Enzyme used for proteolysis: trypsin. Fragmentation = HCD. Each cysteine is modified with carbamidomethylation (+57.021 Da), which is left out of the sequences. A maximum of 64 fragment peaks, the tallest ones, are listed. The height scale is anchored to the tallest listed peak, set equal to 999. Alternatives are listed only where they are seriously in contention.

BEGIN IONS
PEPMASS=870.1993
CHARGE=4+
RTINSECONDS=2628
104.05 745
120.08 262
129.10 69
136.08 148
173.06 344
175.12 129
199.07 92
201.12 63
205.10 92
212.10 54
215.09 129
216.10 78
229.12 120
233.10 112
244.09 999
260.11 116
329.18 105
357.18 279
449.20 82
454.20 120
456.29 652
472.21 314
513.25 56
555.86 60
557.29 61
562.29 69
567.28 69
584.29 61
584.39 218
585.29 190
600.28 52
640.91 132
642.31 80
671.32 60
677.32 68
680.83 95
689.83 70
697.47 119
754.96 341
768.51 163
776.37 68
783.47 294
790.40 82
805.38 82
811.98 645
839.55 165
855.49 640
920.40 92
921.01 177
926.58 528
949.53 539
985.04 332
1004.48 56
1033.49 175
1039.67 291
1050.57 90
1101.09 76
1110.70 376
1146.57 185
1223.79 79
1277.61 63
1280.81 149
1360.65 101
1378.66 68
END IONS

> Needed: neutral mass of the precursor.
3476.768 Da, the result of (m/z minus 1.00728) times 4.

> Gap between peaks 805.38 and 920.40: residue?
A difference of 115.02 is observed; it matches aspartate (D), residue mass 115.03.

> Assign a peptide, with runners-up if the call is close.
DGAIDLGYDLLMTMAGMSGGPMGLAISAALKPALR (99%)

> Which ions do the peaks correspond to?
m/z 175.12: y1+
m/z 456.29: y4+
m/z 584.39: y5+
m/z 697.47: y6+
m/z 768.51: y7+
m/z 839.55: y8+
m/z 926.58: y9+
m/z 1039.67: y10+
m/z 1110.70: y11+
m/z 555.86: y11++
m/z 1223.79: y12+
m/z 1280.81: y13+
m/z 640.91: y13++
m/z 754.96: y15++
m/z 783.47: y16++
m/z 811.98: y17++
m/z 855.49: y18++
m/z 921.01: y19++
m/z 949.53: y20++
m/z 985.04: y21++
m/z 1050.57: y22++
m/z 1101.09: y23++
m/z 173.06: b2+
m/z 244.09: b3+
m/z 357.18: b4+
m/z 472.21: b5+
m/z 585.29: b6+
m/z 642.31: b7+
m/z 805.38: b8+
m/z 920.40: b9+
m/z 1033.49: b10+
m/z 1146.57: b11+
m/z 1277.61: b12+
m/z 1378.66: b13+
m/z 454.20: b5-H2O+
m/z 567.28: b6-H2O+
m/z 1360.65: b13-H2O+
m/z 216.10: a3+
m/z 329.18: a4+
m/z 557.29: a6+
m/z 201.12: internal IS
m/z 205.10: internal MT-CO
m/z 212.10: internal GGP
m/z 215.09: internal MT-H2O
m/z 229.12: internal ID
m/z 233.10: internal MT
m/z 260.11: internal MAG
m/z 449.20: internal DLGY
m/z 104.05: imm. M
m/z 136.08: imm. Y

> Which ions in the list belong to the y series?
y1, y4, y5, y6, y7, y8, y9, y10, y11, y12, y13, y15, y16, y17, y18, y19, y20, y21, y22 and y23.